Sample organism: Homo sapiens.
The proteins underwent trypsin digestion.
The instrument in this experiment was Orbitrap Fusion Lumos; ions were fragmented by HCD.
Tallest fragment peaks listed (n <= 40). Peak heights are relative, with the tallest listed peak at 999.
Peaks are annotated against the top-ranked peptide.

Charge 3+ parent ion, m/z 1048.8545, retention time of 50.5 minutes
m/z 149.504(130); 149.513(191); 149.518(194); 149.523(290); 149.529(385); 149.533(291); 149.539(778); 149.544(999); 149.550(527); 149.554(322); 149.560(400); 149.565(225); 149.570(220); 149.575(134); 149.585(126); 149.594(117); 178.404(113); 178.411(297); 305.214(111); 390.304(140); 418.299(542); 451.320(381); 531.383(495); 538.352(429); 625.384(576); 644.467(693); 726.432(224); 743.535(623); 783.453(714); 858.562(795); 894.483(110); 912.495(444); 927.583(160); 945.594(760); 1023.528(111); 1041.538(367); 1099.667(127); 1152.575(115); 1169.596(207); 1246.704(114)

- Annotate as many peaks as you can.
  y1 at 451.32; y2 at 538.35; y3 at 625.38; y4 at 726.43; y5 at 783.45; y6 at 912.50; y7 at 1041.54; y8 at 1169.60; b1 at 418.30; b2 at 531.38; b3 at 644.47; b4 at 743.54; b5 at 858.56; b6 at 945.59; b8 at 1099.67; b9 at 1246.70; y6-18 at 894.48; y7-18 at 1023.53; y8-17 at 1152.58; b6-18 at 927.58; a1 at 390.30; whole tag at 305.21

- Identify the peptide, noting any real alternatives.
  - [TMTpro]-ILLVDSPGM[Oxidation]GNADDEQQEEGTSSK[TMTpro] [99%]